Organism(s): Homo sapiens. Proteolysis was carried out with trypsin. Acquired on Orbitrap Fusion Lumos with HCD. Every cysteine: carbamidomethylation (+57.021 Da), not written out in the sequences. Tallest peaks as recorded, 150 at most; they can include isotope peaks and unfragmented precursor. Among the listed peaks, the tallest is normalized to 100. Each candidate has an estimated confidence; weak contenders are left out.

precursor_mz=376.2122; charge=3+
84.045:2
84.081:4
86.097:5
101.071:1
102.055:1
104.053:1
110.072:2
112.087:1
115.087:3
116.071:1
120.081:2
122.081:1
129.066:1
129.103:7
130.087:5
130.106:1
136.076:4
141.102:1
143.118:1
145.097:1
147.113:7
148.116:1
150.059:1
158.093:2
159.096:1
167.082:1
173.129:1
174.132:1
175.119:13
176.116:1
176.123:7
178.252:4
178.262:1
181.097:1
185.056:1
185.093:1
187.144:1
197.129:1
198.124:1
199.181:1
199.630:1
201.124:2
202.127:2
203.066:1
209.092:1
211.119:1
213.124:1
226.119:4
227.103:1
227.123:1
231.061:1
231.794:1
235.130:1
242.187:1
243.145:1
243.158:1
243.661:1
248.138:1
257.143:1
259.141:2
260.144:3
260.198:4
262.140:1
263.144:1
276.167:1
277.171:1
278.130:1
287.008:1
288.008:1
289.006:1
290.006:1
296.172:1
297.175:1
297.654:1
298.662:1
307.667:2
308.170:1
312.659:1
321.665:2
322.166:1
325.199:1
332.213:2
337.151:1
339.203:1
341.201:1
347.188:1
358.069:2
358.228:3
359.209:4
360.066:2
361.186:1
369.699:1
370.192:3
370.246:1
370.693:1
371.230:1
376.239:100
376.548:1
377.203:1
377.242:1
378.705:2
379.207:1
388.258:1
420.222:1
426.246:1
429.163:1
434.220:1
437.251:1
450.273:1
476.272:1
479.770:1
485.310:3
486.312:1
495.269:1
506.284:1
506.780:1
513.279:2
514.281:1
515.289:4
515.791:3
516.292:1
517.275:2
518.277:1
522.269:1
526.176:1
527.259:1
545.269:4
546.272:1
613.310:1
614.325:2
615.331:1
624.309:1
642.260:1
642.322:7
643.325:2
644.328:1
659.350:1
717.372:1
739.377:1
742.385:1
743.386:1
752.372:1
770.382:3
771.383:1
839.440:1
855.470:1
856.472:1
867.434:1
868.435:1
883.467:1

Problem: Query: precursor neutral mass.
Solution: The value is 1125.615 Da, the product of (m/z − 1.00728) and 3.

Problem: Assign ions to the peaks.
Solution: 642.322 b_6; 147.113 y_1; 129.103 y_1-H2O; 130.087 y_1-NH3; 86.097 imm(L/I); 260.198 y_2; 515.289 y_9^2; 84.081 imm(K-NH3); 485.310 y_4; 515.791 y_9^2 M+1; 370.192 b_7^2; 321.665 b_6^2; 643.325 b_6 M+1; 84.045 imm(E-H2O); 513.279 b_5; 614.325 a_6; 102.055 imm(E); 867.434 b_8; 370.693 b_7^2 M+1; 371.230 y_3-NH3; 339.203 int(PQL); 486.312 y_4 M+1; 148.116 y_1 M+1; 101.071 imm(Q); 312.659 b_6-H2O^2; 257.143 b_5^2; 141.102 a_2; 868.435 b_8 M+1; 242.187 y_2-H2O; 370.246 y_3-H2O; 243.158 y_4^2; 739.377 b_7; 839.440 a_8; 506.780 y_9-NH3^2; 248.138 b_5-H2O^2; 506.284 y_9-H2O^2; 426.246 b_4; 322.166 b_6^2 M+1; 644.328 b_6 M+2; 514.281 b_5 M+1; 361.186 b_7-H2O^2; 624.309 b_6-H2O; 112.087 imm(R-NH3); 516.292 y_9^2 M+2; 479.770 y_8^2; 130.106 y_1-H2O M+1; 388.258 y_3; 325.199 b_3; 243.661 y_4^2 M+1; 495.269 b_5-H2O; 434.220 b_8^2; 615.331 a_6 M+1

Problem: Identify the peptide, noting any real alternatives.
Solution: PARTSEPQLK
Match confidence: 99%

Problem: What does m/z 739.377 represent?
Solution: mz=739.377; ion=b_7; description=the first 7 residues (PARTSEP), charge 1+

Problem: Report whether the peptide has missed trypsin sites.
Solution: 1, on the C-terminal side of R3.